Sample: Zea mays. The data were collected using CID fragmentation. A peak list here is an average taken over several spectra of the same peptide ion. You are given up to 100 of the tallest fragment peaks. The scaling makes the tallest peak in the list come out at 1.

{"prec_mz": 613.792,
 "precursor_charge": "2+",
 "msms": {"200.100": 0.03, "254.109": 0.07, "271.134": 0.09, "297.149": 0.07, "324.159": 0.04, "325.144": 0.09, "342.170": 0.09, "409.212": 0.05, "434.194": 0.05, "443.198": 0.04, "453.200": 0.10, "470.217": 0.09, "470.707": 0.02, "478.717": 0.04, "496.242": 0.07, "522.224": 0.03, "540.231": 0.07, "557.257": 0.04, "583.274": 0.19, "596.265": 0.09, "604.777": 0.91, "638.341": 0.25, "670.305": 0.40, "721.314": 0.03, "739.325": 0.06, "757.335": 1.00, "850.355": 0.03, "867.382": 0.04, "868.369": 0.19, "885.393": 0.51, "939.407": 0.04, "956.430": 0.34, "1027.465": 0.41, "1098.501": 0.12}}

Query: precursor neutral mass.
Applying (m/z − 1.00728) × 2 yields 1225.569 Da.

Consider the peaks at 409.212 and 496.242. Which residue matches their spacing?
Measured gap 87.030 versus residue mass 87.032: a match to serine (S).

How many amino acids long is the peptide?
It has 12 residues.

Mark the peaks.
200.100 b2
254.109 b3-17
271.134 b3
324.159 b4-18
325.144 b4-17
342.170 b4
409.212 y3
434.194 y8-18^2
443.198 y8^2
453.200 b5-17
478.717 y9^2
496.242 y4
540.231 b6-17
557.257 b6
583.274 y5
604.777 precursor-18^2
670.305 y6
739.325 y7-18
757.335 y7
867.382 y8-18
868.369 y8-17
885.393 y8
939.407 y9-17
956.430 y9
1027.465 y10
1098.501 y11

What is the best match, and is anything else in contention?
1. QAAAQSSSSSFR 0.99

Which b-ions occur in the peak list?
b2, b3, b4 and b6.

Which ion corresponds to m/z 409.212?
m/z 409.212 is labelled y3, which refers to the last 3 residues (SFR), charge 1+.

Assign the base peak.
m/z 757.335 is due to y7, that is, the last 7 residues (SSSSSFR), charge 1+.

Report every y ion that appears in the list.
y3, y4, y5, y6, y7, y8, y9, y10 and y11.